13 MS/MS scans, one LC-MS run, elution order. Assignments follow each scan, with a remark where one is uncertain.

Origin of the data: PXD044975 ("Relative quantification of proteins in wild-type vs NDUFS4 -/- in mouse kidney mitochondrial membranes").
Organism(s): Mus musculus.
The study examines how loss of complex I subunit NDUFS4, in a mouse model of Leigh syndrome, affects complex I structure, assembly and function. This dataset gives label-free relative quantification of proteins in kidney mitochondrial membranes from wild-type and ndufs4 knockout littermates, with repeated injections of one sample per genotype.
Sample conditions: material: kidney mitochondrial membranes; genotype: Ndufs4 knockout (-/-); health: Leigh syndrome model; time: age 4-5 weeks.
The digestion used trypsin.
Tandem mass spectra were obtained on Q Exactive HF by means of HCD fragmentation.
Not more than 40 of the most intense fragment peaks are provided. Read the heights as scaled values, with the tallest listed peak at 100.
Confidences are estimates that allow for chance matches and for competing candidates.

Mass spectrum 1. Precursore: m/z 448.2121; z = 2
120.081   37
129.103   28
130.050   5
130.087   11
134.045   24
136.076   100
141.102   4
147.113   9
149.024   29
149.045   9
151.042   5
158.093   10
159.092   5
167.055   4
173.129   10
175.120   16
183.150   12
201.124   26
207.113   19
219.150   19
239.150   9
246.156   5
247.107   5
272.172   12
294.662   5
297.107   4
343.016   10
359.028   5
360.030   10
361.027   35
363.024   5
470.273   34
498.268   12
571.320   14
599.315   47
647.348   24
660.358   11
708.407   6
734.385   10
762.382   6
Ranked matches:
1. VRVDEYD [85%]
Organism: Mus musculus
Termini: one end was not made by the enzyme
Assignments: 134.045 y1, 136.076 immonium Y, 239.150 b2-NH3, 297.107 y2, 470.273 b4, 571.320 a5, 599.315 b5, 734.385 a6, 762.382 b6

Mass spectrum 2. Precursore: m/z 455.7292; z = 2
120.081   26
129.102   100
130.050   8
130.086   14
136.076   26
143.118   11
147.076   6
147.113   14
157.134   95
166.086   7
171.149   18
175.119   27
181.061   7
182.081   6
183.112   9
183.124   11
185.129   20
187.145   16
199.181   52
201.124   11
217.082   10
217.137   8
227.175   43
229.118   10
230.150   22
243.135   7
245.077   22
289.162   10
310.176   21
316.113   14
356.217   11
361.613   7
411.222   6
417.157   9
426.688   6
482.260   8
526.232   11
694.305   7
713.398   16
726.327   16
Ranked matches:
1. ALDEATKY [85%]
Organism: Mus musculus
Termini: one end was not made by the enzyme
Assignments: 136.076 immonium Y, 157.134 a2, 182.081 y1, 185.129 b2, 310.176 y2, 316.113 int(DEA), 411.222 y3, 482.260 y4, 726.327 y6

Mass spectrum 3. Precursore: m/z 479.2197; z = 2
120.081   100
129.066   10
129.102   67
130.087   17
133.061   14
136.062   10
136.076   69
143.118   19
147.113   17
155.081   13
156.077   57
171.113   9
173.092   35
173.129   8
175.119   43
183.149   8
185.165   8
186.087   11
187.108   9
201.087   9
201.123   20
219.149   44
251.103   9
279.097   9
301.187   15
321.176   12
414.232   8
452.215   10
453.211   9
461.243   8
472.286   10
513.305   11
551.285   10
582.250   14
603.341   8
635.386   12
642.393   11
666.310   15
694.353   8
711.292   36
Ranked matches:
1. GAYDVMSSK [95%]
Organism: Mus musculus
Termini: one end was not made by the enzyme
Assignments: 129.066 b2, 129.102 y1-H2O, 130.087 y1-NH3, 136.076 immonium Y, 147.113 y1, 321.176 y3, 452.215 y4, 551.285 y5, 666.310 y6

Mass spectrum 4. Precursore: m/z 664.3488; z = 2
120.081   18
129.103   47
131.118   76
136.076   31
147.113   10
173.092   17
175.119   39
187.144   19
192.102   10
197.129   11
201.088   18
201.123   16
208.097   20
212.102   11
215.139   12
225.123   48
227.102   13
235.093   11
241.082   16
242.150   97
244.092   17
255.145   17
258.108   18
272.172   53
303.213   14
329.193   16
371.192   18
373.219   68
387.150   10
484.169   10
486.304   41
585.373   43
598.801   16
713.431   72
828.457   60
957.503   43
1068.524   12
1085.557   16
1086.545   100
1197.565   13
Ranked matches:
1. LQEEN(deam)QVITPR [99%]
Organism: Mus musculus
Assignments: 175.119 y1, 187.144 int(IT-CO), 197.129 int(IT-H2O), 215.139 int(IT), 225.123 b2-NH3, 242.150 b2, 244.092 int(N(deam)Q), 255.145 y2-NH3, 258.108 int(QE), 272.172 y2, 371.192 b3, 373.219 y3, 387.150 int(QEE), 486.304 y4, 585.373 y5, 598.801 y10-H2O^2+, 713.431 y6, 828.457 y7, 957.503 y8, 1068.524 y9-H2O, 1086.545 y9, 1197.565 y10-NH3

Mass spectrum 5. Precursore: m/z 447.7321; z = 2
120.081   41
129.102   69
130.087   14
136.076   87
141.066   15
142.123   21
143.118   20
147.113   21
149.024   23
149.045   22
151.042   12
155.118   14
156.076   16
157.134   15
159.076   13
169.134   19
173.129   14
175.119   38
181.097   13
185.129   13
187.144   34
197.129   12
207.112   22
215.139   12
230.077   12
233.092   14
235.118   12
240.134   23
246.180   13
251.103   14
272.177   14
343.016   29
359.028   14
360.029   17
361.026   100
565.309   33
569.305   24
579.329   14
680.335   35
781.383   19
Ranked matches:
1. YDLLEKN [25%]
Assignments: 136.076 immonium Y, 251.103 a2

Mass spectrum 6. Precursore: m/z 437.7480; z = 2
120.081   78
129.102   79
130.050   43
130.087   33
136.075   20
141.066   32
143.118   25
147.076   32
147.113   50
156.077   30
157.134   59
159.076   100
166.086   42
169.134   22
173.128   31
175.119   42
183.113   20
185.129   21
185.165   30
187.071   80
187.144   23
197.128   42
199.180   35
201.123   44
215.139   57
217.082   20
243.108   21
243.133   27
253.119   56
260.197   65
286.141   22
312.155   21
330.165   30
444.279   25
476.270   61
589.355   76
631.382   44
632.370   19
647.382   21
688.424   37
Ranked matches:
1. DAVLSELK [99%]
Organism: Mus musculus
Termini: one end was not made by the enzyme
Assignments: 129.102 y1-H2O, 130.087 y1-NH3, 147.113 y1, 159.076 a2, 187.071 b2, 260.197 y2, 286.141 b3, 312.155 int(LSE-H2O), 330.165 int(LSE), 476.270 y4, 589.355 y5, 688.424 y6

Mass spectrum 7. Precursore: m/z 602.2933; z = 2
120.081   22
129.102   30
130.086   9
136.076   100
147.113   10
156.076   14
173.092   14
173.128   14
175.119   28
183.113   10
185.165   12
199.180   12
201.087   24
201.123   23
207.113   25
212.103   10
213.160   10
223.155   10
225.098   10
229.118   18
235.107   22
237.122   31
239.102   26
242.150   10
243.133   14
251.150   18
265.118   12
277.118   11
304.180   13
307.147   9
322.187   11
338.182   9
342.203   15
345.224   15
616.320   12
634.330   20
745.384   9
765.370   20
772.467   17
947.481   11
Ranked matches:
1. HLAPGGTMVTYG [85%]
Organism: Mus musculus
Termini: one end was not made by the enzyme
Assignments: 136.076 immonium Y, 212.103 int(PGG), 223.155 a2, 239.102 y2, 251.150 b2, 304.180 b3-H2O, 322.187 b3, 616.320 b7-H2O, 634.330 b7, 765.370 b8, 947.481 b10-H2O

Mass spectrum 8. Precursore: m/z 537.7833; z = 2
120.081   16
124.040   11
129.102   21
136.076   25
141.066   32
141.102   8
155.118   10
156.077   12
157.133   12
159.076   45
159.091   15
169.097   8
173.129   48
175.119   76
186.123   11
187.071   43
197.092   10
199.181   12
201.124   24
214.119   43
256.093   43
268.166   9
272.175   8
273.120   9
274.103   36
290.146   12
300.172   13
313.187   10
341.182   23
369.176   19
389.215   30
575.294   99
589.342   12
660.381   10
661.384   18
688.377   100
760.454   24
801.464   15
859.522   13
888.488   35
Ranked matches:
1. GESIIWVDR [99%]
Organism: Mus musculus
Termini: one end was not made by the enzyme
Assignments: 159.076 a2, 159.091 immonium W, 173.129 int(SI-CO), 175.119 y1, 187.071 b2, 201.124 int(SI), 256.093 b3-H2O, 272.175 int(IW-CO), 273.120 y2-NH3, 274.103 b3, 290.146 y2, 300.172 int(IW), 369.176 b4-H2O, 389.215 y3, 575.294 y4, 688.377 y5, 801.464 y6, 888.488 y7

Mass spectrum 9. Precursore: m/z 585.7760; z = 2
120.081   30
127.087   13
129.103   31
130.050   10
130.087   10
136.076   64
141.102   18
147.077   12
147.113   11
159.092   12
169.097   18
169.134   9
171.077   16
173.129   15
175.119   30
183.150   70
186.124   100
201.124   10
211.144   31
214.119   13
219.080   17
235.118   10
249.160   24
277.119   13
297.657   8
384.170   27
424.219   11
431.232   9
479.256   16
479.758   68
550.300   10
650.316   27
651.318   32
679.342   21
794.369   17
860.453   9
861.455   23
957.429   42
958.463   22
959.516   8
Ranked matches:
1. NVYDEFVER [99%]
Organism: Mus musculus
Termini: one end was not made by the enzyme
Assignments: 120.081 immonium F, 136.076 immonium Y, 175.119 y1, 186.124 a2, 214.119 b2, 550.300 y4, 679.342 y5, 794.369 y6, 957.429 y7

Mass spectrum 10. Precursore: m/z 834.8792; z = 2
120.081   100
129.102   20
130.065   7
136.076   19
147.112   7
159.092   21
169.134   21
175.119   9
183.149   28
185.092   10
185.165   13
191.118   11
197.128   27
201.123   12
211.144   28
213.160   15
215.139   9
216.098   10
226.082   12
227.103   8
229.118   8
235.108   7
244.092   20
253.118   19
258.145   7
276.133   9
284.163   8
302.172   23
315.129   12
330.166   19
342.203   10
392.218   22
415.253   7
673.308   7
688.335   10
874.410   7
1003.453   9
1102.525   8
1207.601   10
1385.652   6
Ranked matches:
1. KEDIAMWEVNEAFS [99%]
Organism: Mus musculus
Termini: one end was not made by the enzyme
Assignments: 120.081 immonium F, 159.092 immonium W, 235.108 y2-H2O, 253.118 y2, 258.145 b2, 315.129 int(NEA), 673.308 b11^2+, 688.335 b6, 874.410 b7, 1003.453 b8, 1102.525 b9

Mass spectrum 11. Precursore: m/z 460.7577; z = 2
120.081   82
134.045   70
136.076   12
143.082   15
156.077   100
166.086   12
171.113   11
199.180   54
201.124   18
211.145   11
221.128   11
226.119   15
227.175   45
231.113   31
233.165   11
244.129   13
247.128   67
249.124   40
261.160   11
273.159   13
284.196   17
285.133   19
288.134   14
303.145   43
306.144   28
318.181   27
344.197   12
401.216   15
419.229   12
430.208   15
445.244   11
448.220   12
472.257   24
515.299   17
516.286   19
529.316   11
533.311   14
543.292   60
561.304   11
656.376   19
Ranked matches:
1. AATFGLILD [99%]
Termini: one end was not made by the enzyme
Assignments: 120.081 immonium F, 134.045 y1, 143.082 b2, 226.119 b3-H2O, 244.129 b3, 247.128 y2, 284.196 int(GLI), 288.134 int(TFG-H2O), 306.144 int(TFG), 318.181 int(FGL), 419.229 int(TFGL), 430.208 b5-H2O, 448.220 b5, 533.311 a6, 543.292 b6-H2O, 561.304 b6, 656.376 b7-H2O

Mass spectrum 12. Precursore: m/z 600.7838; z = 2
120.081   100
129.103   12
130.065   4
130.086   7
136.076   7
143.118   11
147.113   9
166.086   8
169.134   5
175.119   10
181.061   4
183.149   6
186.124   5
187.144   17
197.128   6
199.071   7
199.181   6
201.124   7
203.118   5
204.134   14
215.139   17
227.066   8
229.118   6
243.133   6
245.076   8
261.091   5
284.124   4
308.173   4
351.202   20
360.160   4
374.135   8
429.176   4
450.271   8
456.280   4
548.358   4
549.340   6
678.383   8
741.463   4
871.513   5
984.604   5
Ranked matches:
1. EDFMEVVFGK [99%]
Organism: Mus musculus
Termini: one end was not made by the enzyme
Assignments: 120.081 immonium F, 129.103 y1-H2O, 130.086 y1-NH3, 147.113 y1, 186.124 y2-H2O, 201.124 int(EV-CO), 204.134 y2, 227.066 b2-H2O, 229.118 int(EV), 245.076 b2, 261.091 int(ME), 351.202 y3, 360.160 int(MEV), 374.135 b3-H2O, 450.271 y4, 549.340 y5, 678.383 y6

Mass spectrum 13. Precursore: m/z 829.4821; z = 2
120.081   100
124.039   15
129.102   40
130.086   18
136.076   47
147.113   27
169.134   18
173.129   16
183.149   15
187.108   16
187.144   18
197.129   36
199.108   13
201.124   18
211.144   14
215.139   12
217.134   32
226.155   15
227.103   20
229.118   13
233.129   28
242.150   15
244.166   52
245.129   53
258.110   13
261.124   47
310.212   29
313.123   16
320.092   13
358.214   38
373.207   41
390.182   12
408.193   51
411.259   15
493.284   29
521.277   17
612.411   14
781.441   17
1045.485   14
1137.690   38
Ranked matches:
1. YPFLPTVIDGVVLPK [85%]
Termini: one end was not made by the enzyme
Assignments: 120.081 immonium F, 129.102 y1-H2O, 130.086 y1-NH3, 136.076 immonium Y, 147.113 y1, 173.129 int(TV-CO), 183.149 int(LP-CO), 199.108 int(PT), 201.124 int(TV), 211.144 int(LP), 217.134 int(PF-CO), 226.155 y2-H2O, 229.118 int(ID), 233.129 a2, 244.166 y2, 245.129 int(PF), 261.124 b2, 310.212 int(VLP), 358.214 int(PFL), 390.182 b3-H2O, 408.193 b3, 411.259 int(LPTV), 493.284 a4, 521.277 b4, 612.411 y6, 1137.690 y11